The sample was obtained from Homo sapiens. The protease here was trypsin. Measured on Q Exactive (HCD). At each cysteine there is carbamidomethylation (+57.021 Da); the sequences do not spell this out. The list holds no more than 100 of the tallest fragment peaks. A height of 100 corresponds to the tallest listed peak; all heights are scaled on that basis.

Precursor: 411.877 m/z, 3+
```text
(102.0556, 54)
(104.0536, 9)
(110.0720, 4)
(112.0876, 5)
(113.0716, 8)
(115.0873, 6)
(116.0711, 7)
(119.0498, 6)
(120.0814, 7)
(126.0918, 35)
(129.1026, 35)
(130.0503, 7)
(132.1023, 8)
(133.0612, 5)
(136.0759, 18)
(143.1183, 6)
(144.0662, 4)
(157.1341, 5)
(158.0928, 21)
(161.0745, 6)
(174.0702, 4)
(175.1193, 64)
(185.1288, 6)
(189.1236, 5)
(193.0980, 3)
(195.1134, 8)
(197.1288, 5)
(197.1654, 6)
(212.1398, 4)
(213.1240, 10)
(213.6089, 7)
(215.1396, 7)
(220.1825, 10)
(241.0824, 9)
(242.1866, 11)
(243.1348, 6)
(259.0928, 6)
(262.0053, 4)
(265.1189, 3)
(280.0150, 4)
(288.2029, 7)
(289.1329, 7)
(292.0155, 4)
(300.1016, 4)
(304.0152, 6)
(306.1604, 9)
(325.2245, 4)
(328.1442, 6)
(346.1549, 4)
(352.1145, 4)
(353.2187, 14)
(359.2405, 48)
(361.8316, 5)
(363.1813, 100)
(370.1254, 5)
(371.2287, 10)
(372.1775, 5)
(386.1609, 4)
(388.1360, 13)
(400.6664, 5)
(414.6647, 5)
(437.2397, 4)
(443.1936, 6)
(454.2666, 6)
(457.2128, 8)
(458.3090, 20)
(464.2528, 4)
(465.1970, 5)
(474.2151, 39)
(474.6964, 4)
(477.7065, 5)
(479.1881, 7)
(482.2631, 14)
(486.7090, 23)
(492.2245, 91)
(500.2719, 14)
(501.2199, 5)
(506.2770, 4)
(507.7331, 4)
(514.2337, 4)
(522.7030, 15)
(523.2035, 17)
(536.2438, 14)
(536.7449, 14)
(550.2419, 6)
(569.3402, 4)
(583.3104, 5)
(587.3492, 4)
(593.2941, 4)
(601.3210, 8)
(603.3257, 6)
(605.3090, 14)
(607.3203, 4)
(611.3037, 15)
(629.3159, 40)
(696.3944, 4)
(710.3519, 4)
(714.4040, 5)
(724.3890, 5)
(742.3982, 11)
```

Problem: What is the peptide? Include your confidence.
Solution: KLEEELEGMR
Probability: 99%

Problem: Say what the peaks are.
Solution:
* 175.1193 = y1
* 306.1604 = y2
* 363.1813 = y3
* 492.2245 = y4
* 605.3090 = y5
* 242.1866 = b2
* 371.2287 = b3
* 500.2719 = b4
* 629.3159 = b5
* 742.3982 = b6
* 158.0928 = y1-NH3
* 289.1329 = y2-NH3
* 346.1549 = y3-NH3
* 474.2151 = y4-H2O
* 353.2187 = b3-H2O
* 482.2631 = b4-H2O
* 611.3037 = b5-H2O
* 724.3890 = b6-H2O
* 601.3210 = a5
* 714.4040 = a6
* 215.1396 = internal LE-CO
* 241.0824 = internal EE-H2O
* 243.1348 = internal LE
* 259.0928 = internal EE
* 370.1254 = internal EEE-H2O
* 372.1775 = internal LEE
* 388.1360 = internal EEE
* 501.2199 = internal LEEE
* 102.0556 = imm E
* 104.0536 = imm M
* 112.0876 = imm R-NH3

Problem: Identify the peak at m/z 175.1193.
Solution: Identity of m/z 175.1193: y1 - the last residue (R), charge 1+.

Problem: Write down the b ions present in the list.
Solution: b2, b3, b4, b5 and b6.